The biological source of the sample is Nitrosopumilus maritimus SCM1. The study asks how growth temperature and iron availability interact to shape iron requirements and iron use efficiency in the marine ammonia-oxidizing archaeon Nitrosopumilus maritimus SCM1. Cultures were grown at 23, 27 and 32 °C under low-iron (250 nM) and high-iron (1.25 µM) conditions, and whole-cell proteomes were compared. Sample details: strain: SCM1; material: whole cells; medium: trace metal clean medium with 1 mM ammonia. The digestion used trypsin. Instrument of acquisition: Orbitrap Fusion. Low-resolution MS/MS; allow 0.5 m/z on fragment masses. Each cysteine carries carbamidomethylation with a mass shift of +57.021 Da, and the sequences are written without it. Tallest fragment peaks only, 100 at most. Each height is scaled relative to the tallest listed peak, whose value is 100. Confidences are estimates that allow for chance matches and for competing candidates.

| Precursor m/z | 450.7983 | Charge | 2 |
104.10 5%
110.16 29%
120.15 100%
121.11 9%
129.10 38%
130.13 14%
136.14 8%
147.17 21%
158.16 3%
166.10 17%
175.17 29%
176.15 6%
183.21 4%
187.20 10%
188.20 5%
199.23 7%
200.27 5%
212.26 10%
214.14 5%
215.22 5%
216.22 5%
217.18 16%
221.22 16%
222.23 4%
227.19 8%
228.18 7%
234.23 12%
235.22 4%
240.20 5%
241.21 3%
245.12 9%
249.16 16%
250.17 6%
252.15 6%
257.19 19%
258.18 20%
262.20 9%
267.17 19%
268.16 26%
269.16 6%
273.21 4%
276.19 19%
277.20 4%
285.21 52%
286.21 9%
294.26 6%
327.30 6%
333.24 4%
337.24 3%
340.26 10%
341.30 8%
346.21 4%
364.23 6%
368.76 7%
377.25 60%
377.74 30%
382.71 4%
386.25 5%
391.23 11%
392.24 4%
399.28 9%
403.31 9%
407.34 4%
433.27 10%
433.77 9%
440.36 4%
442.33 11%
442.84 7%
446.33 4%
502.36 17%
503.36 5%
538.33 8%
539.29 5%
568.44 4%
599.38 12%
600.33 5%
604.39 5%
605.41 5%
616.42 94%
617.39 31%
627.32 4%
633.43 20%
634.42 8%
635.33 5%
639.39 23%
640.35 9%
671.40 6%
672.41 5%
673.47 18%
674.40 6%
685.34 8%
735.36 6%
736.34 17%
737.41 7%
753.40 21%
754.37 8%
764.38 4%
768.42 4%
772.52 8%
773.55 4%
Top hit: KVNLLVSK
Certainty: 0.90
Chemical formula: C41H77N11O11
Cleavages seen: 6 of 7
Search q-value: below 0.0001
Taxon: Nitrosopumilus maritimus
Order not shown by the fragments: N3-L4
Identified fragments: y1-18 (129.10), y1 (147.17), y2-17 (217.18), y2 (234.23), y3 (333.24), y4 (446.33), b5 (568.44), y6 (673.47), y6 M+1 (674.40), y7 (772.52), y7 M+1 (773.55)